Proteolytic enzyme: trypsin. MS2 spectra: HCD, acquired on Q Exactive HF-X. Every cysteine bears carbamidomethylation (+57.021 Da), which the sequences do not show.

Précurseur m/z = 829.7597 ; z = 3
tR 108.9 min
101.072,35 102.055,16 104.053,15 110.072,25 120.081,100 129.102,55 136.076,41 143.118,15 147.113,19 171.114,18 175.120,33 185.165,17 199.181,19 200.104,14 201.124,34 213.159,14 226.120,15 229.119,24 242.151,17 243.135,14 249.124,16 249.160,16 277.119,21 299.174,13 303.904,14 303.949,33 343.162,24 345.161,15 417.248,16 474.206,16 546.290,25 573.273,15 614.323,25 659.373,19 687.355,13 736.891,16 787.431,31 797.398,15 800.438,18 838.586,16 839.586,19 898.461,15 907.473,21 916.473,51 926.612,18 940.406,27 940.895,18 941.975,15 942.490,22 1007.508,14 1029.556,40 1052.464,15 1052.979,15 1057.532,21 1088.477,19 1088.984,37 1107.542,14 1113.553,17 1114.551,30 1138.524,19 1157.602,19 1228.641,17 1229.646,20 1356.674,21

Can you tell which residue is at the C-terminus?
Arginine, symbol R.

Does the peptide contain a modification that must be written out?
Modifications to report: none.

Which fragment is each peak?
| m/z | ion |
|---|---|
| 101.07 | Imm-Q |
| 102.06 | Imm-E |
| 104.05 | Imm-M |
| 175.12 | y1 |
| 417.25 | y3 |
| 546.29 | y4 |
| 659.37 | y5 |
| 687.36 | b6 |
| 787.43 | y6 |
| 800.44 | b7 |
| 898.46 | y7-18 |
| 916.47 | y7 |
| 1029.56 | y8 |
| 1057.53 | b9 |
| 1157.60 | y9 |
| 1228.64 | y10 |
| 1229.65 | y10 M+1 |

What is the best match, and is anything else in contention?
VMKEQALQEAMAQLEQLELER [0.99]

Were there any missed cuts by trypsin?
Count: 1. Location: after K3.